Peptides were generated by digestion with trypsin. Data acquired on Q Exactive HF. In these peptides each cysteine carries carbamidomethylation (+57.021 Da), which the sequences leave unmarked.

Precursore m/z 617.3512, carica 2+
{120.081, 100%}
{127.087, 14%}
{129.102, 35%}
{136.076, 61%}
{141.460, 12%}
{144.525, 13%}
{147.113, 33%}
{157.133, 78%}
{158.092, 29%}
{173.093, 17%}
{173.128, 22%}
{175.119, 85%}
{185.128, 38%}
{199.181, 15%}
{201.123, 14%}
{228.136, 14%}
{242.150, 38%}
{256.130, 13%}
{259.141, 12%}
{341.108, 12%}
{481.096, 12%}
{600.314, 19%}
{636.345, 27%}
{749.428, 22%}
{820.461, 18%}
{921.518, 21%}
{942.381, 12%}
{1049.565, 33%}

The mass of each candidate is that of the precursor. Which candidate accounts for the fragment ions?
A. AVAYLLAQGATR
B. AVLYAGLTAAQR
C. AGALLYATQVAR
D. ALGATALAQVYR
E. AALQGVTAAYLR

Option D.

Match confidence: 99%
Peaks accounted for:
175.119 → y1
636.345 → y5
749.428 → y6
820.461 → y7
921.518 → y8
1049.565 → y10
185.128 → b2
242.150 → b3
158.092 → y1-NH3
157.133 → a2
173.093 → int AT
228.136 → int QV
136.076 → Imm-Y